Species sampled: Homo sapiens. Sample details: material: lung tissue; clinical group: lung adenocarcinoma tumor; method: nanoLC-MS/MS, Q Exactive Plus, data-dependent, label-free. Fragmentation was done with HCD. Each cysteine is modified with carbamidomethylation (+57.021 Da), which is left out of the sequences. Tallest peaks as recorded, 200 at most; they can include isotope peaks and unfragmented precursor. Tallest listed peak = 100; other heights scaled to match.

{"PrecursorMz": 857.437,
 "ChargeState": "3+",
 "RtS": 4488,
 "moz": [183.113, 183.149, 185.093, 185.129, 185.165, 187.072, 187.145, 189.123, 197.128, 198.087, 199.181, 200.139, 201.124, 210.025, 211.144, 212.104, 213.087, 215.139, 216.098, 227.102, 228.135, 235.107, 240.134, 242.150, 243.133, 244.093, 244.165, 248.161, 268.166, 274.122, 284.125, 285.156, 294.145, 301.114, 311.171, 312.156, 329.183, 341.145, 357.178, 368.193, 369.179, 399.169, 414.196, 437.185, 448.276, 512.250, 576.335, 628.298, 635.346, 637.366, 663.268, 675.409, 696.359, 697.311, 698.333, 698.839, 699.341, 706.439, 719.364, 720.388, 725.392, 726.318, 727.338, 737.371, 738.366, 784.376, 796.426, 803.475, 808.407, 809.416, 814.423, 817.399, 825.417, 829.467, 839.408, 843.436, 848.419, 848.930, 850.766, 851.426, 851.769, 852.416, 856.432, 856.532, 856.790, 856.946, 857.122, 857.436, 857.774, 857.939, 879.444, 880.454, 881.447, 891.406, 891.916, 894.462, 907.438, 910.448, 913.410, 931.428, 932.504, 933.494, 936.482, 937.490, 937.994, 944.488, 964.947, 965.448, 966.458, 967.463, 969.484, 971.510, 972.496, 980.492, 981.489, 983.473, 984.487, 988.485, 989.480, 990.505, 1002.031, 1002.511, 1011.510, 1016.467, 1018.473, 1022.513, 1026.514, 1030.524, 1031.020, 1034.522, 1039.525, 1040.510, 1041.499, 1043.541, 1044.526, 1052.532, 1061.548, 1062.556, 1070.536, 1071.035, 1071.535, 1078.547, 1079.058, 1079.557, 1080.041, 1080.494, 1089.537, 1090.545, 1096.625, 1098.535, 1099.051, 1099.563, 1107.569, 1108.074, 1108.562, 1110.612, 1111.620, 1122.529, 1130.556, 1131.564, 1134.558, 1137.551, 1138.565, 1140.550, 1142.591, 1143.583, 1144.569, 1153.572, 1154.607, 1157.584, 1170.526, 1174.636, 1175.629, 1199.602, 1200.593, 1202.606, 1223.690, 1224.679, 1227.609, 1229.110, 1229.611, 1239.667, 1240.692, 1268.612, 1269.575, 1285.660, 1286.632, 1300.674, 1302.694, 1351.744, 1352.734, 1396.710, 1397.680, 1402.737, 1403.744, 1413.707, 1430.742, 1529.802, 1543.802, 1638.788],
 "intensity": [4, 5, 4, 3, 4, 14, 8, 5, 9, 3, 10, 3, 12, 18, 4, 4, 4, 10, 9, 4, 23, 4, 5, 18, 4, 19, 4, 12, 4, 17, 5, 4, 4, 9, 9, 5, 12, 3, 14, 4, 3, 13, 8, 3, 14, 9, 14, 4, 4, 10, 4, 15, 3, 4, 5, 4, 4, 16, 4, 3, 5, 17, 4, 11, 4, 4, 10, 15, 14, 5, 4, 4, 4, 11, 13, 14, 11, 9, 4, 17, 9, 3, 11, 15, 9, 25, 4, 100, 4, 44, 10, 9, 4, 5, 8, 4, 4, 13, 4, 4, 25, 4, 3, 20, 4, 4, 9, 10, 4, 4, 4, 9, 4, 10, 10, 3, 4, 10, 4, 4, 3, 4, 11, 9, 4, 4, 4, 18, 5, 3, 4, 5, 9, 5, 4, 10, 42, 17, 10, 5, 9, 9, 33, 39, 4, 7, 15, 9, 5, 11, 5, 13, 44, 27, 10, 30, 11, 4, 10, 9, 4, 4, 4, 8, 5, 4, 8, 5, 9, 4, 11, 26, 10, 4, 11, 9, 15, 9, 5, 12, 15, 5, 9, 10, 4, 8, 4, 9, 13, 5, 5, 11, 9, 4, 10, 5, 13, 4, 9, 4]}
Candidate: LGGEGPGESEKVQQLEEQVQSLTK
Confidence: firm, 99%
Formula: C108H180N30O42
Bonds covered: 20 of 23
Protein match: EMILIN-1 (EMILIN1, Q9Y6C2)
Organism: Homo sapiens
Order not fixed by the main ion series: S9-E10, S21-L22, T23-K24
Fragment ions: 183.113 = int SL-H2O; 187.072 = int GE; 187.145 = int LT-CO; 197.128 = int LT-H2O; 198.087 = int QS-H2O; 200.139 = a3; 201.124 = int SL; 212.104 = int GPG; 215.139 = int LT; 216.098 = int QS; 228.135 = b3; 242.150 = int QL; 243.133 = int LE; 244.093 = int GGE; 248.161 = y2; 284.125 = int EGP; 301.114 = int GGEG; 329.183 = a4; 341.145 = int GEGP; 357.178 = b4; 414.196 = b5; 448.276 = y4; 512.250 = b11-H2O++; 576.335 = y5; 628.298 = int PGESEK; 675.409 = y6; 697.311 = b8; 803.475 = y7; 829.467 = y14++; 851.426 = prec-H2O+++; 857.436 = prec+++; 857.774 = prec+++ isotope; 932.504 = y8; 937.490 = y16++; 937.994 = y16++ isotope; 1002.031 = y17++; 1030.524 = y18++; 1031.020 = y18++ isotope; 1041.499 = b11; 1043.541 = y9-H2O; 1044.526 = y9-NH3; 1061.548 = y9; 1062.556 = y9 isotope; 1070.536 = y19-NH3++; 1071.035 = y19-NH3++ isotope; 1071.535 = y19-NH3++ 2nd isotope; 1079.058 = y19++; 1079.557 = y19++ isotope; 1099.051 = y20-NH3++; 1107.569 = y20++; 1108.074 = y20++ isotope; 1122.529 = b12-H2O; 1140.550 = b12; 1153.572 = b22-NH3++; 1157.584 = y10-NH3; 1174.636 = y10; 1175.629 = y10 isotope; 1200.593 = y22++; 1229.110 = y23++; 1229.611 = y23++ isotope; 1268.612 = b13; 1285.660 = y11-NH3; 1302.694 = y11; 1413.707 = y12-NH3; 1430.742 = y12; 1529.802 = y13; 1638.788 = b16